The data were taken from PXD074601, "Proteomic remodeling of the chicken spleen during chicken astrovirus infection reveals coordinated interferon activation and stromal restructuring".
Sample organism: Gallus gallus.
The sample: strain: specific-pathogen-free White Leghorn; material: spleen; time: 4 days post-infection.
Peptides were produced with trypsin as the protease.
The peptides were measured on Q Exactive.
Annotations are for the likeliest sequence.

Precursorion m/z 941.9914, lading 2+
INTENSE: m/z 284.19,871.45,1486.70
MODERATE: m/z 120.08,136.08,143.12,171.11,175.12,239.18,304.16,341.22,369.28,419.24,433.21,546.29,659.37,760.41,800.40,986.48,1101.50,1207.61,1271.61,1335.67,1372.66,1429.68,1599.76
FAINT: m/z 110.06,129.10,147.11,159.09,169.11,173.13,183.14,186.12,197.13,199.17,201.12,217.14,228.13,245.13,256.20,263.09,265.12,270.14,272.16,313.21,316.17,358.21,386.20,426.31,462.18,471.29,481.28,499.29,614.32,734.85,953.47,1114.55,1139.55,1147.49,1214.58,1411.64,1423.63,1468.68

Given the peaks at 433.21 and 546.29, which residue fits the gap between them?
Measured gap 113.08 versus residue mass 113.08: a match to leucine or isoleucine (L/I).

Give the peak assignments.
871.45 [y7] | 1486.70 [y14] | 284.19 [b3] | 1271.61 [y11] | 1101.50 [y9] | 1429.68 [y13] | 659.37 [y5] | 986.48 [y8] | 175.12 [y1] | 1372.66 [y12] | 304.16 [y2] | 341.22 [internal-GIIG] | 546.29 [y4] | 800.40 [y15^2] | 143.12 [a2] | 433.21 [y3] | 1214.58 [y10] | 1468.68 [y14-H2O] | 228.13 [internal-IGG] | 256.20 [a3] | 734.85 [y14-H2O^2] | 272.16 [internal-TGL]

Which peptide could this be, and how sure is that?
IGIIGGTGLDDPDILEER - high, 99%

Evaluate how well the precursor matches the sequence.
m/z calculated: 941.9915. Resulting error: -0.1 ppm.

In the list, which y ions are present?
y1, y2, y3, y4, y5, y7, y8, y9, y10, y11, y12, y13, y14 and y15.

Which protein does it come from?
S-methyl-5'-thioadenosine phosphorylase (MTAP, A0A8V0X6U4), residues 24 to 41.

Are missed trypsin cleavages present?
Count: 0.